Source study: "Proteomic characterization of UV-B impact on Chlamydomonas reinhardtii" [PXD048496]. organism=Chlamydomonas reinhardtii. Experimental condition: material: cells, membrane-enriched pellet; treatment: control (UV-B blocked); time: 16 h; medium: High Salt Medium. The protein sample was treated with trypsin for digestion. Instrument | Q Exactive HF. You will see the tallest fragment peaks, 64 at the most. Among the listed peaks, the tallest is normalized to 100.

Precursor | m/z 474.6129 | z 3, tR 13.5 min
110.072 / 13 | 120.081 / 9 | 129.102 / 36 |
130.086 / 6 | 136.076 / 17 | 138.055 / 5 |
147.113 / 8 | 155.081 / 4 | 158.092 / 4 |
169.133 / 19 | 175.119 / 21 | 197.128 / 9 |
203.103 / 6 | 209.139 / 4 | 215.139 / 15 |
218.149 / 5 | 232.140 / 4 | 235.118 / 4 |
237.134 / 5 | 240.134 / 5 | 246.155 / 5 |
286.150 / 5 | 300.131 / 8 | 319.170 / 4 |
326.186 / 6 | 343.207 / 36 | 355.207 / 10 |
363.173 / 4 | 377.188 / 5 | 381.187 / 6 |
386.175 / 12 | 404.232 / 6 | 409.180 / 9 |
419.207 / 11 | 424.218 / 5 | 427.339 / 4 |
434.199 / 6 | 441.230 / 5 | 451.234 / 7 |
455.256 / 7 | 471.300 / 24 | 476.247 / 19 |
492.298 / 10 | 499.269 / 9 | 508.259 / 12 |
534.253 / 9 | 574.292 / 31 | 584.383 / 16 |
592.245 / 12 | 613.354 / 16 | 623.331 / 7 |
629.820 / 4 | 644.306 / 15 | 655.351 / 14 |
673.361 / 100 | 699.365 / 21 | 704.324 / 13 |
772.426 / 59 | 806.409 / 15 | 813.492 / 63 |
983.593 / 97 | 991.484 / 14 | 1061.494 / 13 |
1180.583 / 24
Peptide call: PVNQGITQLKPAR
Assignment confidence: 99%
Explained intensity: 34%
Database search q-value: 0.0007
Protein match: Ribosomal protein L15 (CHLRE_02g091100v5, A0A2K3E189)
Species: Chlamydomonas reinhardtii
What each peak is: 158.092 is y1-NH3, 169.133 is a2, 175.119 is y1, 197.128 is b2, 246.155 is y2, 300.131 is internal NQG, 326.186 is y3-NH3, 343.207 is y3, 471.300 is y4, 492.298 is y9++, 584.383 is y5, 613.354 is y11++, 813.492 is y7, 983.593 is y9